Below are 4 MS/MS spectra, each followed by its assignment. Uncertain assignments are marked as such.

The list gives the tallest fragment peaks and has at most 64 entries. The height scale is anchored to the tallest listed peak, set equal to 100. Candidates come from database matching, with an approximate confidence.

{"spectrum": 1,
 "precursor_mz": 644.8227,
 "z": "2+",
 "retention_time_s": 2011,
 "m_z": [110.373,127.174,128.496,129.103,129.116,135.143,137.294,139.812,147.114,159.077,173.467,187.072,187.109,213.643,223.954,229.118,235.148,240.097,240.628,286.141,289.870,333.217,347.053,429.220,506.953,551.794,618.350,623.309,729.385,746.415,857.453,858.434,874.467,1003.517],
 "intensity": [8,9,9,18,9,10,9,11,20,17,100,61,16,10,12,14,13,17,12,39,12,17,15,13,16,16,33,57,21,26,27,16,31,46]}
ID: DAVEQQGEVK(cm)K [75%]
Peak assignments: y1-H2O (129.103), y1 (147.114), a2 (159.077), b2 (187.072), internal VE (229.118), b3 (286.141), y2 (333.217), y7-NH3++ (429.220), y9++ (551.794), y5 (618.350), y6-NH3 (729.385), y6 (746.415), y7-NH3 (857.453), y7 (874.467), y8 (1003.517)

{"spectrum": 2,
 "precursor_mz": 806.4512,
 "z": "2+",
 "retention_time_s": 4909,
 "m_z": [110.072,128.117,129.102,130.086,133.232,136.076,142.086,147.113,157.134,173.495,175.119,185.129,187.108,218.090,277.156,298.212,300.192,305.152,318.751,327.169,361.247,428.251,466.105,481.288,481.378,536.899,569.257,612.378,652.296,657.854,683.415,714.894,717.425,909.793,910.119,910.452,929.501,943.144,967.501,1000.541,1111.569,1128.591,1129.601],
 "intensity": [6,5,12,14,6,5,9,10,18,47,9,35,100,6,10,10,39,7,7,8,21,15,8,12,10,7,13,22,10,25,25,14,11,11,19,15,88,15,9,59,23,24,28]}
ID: AILK(cm)QAPDNEITIK [75%]
Peak assignments: y1-H2O (129.102), y1-NH3 (130.086), y1 (147.113), a2 (157.134), b2 (185.129), b3 (298.212), internal LK(cm) (300.192), y3 (361.247), internal LK(cm)Q (428.251), internal PDNEI (569.257), b5 (612.378), y11++ (657.854), b6 (683.415), y6 (717.425), y8 (929.501), y9 (1000.541), y10-NH3 (1111.569), y10 (1128.591), y10 13C (1129.601)

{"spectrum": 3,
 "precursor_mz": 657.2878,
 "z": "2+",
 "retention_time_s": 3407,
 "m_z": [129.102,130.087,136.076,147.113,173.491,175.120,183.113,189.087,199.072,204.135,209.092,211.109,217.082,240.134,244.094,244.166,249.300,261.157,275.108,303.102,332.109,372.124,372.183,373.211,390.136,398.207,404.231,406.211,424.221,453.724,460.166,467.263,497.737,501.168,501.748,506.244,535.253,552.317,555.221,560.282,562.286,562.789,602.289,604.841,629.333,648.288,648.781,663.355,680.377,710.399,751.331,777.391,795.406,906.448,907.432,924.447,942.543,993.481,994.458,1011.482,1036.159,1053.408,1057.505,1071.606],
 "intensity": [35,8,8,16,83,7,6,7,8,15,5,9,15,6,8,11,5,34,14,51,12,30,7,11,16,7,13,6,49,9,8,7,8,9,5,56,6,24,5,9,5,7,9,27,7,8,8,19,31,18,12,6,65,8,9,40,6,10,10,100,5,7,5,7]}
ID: (fo)-C(cm)ISEDQKYGGK [90%]
Taxon: Homo sapiens
Peak assignments: y1-H2O (129.102), y1-NH3 (130.087), Y immonium (136.076), y1 (147.113), internal SE-CO (189.087), internal SE-H2O (199.072), y2 (204.135), internal SE (217.082), internal DQ (244.094), y3 (261.157), a2 (275.108), b2 (303.102), internal SED (332.109), b3-H2O (372.124), b3 (390.136), y7++ (398.207), y4-H2O (406.211), y4 (424.221), y8-H2O++ (453.724), b4-H2O (501.168), y9++ (506.244), internal DQKY (535.253), y5 (552.317), y10++ (562.789), prec-H2O++ (648.288), prec-NH3++ (648.781), y6-NH3 (663.355), y6 (680.377), y7-H2O (777.391), y7 (795.406), y8 (924.447), y9-H2O (993.481), y9-NH3 (994.458), y9 (1011.482)

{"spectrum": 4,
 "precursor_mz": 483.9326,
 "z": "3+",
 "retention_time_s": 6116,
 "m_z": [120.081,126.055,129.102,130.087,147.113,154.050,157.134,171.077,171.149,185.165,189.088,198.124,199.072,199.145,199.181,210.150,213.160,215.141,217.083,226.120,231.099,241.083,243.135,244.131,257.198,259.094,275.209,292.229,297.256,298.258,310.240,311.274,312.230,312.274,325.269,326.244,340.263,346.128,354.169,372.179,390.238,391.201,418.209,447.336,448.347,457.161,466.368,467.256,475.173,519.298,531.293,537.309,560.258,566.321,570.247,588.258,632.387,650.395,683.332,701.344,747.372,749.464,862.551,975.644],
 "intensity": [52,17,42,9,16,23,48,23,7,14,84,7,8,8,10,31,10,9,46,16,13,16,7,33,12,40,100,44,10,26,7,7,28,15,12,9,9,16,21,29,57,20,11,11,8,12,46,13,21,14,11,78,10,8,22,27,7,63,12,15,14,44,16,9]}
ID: SEEELLVIFN(deam)KK [90%]
Taxon: Homo sapiens
Peak assignments: F immonium (120.081), y1-H2O (129.102), y1-NH3 (130.087), y1 (147.113), internal LV-CO (185.165), a2 (189.088), b2-H2O (199.072), internal LV (213.160), internal EL-CO (215.141), b2 (217.083), internal EE-CO (231.099), internal EE-H2O (241.083), internal EL (243.135), internal N(deam)K (244.131), y2-H2O (257.198), internal EE (259.094), y2 (275.209), b3 (346.128), internal EEL-H2O (354.169), internal EEL (372.179), y3 (390.238), internal FN(deam)K (391.201), b4-H2O (457.161), b4 (475.173), y4-H2O (519.298), y4 (537.309), b5-H2O (570.247), b5 (588.258), y5 (650.395), b6-H2O (683.332), b6 (701.344), y6 (749.464), y7 (862.551), y8 (975.644)

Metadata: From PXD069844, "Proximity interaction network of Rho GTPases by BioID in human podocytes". The analysed material came from Homo sapiens. For digestion, trypsin was used. The instrument was Orbitrap Fusion.